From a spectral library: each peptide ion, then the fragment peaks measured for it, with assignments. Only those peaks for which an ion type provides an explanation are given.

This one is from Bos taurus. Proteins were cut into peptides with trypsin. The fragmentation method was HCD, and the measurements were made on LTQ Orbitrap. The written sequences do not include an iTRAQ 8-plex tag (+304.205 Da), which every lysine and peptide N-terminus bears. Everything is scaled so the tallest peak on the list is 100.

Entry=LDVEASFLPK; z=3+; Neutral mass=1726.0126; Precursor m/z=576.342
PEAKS
mz 274.687 | height 37 | ann y2^2
mz 305.208 | height 16 | ann intact tag
mz 418.292 | height 14 | ann b1
mz 451.314 | height 45 | ann y1
mz 533.321 | height 32 | ann b2
mz 548.367 | height 100 | ann y2
mz 632.388 | height 28 | ann b3
mz 661.450 | height 5 | ann y3
mz 761.427 | height 25 | ann b4
mz 832.469 | height 17 | ann b5
mz 901.487 | height 48 | ann b6-H2O
mz 919.498 | height 23 | ann b6
mz 1038.572 | height 6 | ann a7
mz 1048.555 | height 18 | ann b7-H2O
mz 1066.564 | height 11 | ann b7
Certainty: confident

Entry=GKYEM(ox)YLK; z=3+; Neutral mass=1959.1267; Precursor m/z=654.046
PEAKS
mz 136.076 | height 13 | ann immonium Y
mz 305.210 | height 17 | ann intact tag
mz 362.232 | height 10 | ann b1
mz 397.768 | height 14 | ann b2^2
mz 451.316 | height 45 | ann y1
mz 479.300 | height 11 | ann b3^2
mz 543.823 | height 31 | ann b4^2
mz 564.403 | height 15 | ann y2
mz 617.340 | height 11 | ann b5^2
mz 632.714 | height 100 | ann precursor-CH4SO^3
mz 698.871 | height 8 | ann b6^2
mz 727.465 | height 10 | ann y3
mz 810.499 | height 10 | ann y4-CH4SO
mz 857.471 | height 5 | ann y4-NH3
mz 1102.600 | height 5 | ann y6-CH4SO
Certainty: confident

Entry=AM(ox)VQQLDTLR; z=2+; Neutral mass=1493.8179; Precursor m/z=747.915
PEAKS
mz 175.119 | height 26 | ann y1
mz 271.176 | height 4 | ann y2-NH3
mz 288.202 | height 6 | ann y2
mz 305.209 | height 8 | ann intact tag
mz 348.252 | height 4 | ann a1
mz 376.246 | height 39 | ann b1
mz 389.250 | height 54 | ann y3
mz 459.283 | height 14 | ann b2-CH4SO
mz 487.254 | height 3 | ann y4-NH3
mz 523.281 | height 9 | ann b2
mz 558.355 | height 6 | ann b3-CH4SO
mz 617.362 | height 6 | ann y5
mz 622.352 | height 4 | ann b3
mz 686.415 | height 7 | ann b4-CH4SO
mz 715.915 | height 100 | ann precursor-CH4SO^2
mz 745.420 | height 10 | ann y6
mz 750.410 | height 4 | ann b4
mz 814.466 | height 6 | ann b5-CH4SO
mz 856.458 | height 5 | ann y7-NH3
mz 873.478 | height 14 | ann y7
mz 972.546 | height 18 | ann y8
mz 1042.577 | height 13 | ann b7-CH4SO
mz 1055.583 | height 39 | ann y9-CH4SO
mz 1106.579 | height 3 | ann b7
mz 1119.581 | height 4 | ann y9
Certainty: confident

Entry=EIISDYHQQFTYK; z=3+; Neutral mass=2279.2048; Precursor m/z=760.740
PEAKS
mz 110.071 | height 79 | ann immonium H
mz 136.076 | height 32 | ann immonium Y
mz 305.209 | height 32 | ann intact tag
mz 434.250 | height 52 | ann b1
mz 451.315 | height 70 | ann y1
mz 547.335 | height 40 | ann b2
mz 581.802 | height 17 | ann b7^2
mz 614.379 | height 16 | ann y2
mz 645.839 | height 14 | ann b8^2
mz 660.413 | height 18 | ann b3
mz 701.372 | height 7 | ann y8-NH3^2
mz 709.855 | height 7 | ann b9^2
mz 715.429 | height 23 | ann y3
mz 747.448 | height 7 | ann b4
mz 862.482 | height 100 | ann b5
mz 973.529 | height 8 | ann y5-NH3
mz 990.560 | height 14 | ann y5
mz 997.544 | height 14 | ann a6
mz 1025.541 | height 37 | ann b6
mz 1101.561 | height 7 | ann y6-NH3
mz 1118.613 | height 8 | ann y6
Certainty: confident

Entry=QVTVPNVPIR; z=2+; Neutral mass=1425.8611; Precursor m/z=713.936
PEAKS
mz 175.119 | height 29 | ann y1
mz 183.149 | height 11 | ann internal-PI-CO
mz 211.144 | height 11 | ann internal-PI
mz 212.103 | height 16 | ann internal-PN
mz 271.178 | height 5 | ann y2-NH3
mz 311.171 | height 20 | ann internal-VPN
mz 368.229 | height 50 | ann y3-NH3
mz 385.255 | height 31 | ann y3
mz 405.273 | height 14 | ann a1
mz 410.240 | height 7 | ann internal-VPNV
mz 433.268 | height 91 | ann b1
mz 484.326 | height 8 | ann y4
mz 504.342 | height 10 | ann a2
mz 532.338 | height 24 | ann b2
mz 581.337 | height 5 | ann y5-NH3
mz 615.370 | height 16 | ann b3-H2O
mz 633.383 | height 24 | ann b3
mz 678.393 | height 22 | ann y6-NH3
mz 695.419 | height 100 | ann y6
mz 705.422 | height 16 | ann precursor-NH3^2
mz 732.453 | height 30 | ann b4
mz 794.489 | height 25 | ann y7
mz 895.535 | height 77 | ann y8
mz 943.547 | height 13 | ann b6
mz 994.603 | height 97 | ann y9
mz 1042.617 | height 8 | ann b7
Certainty: confident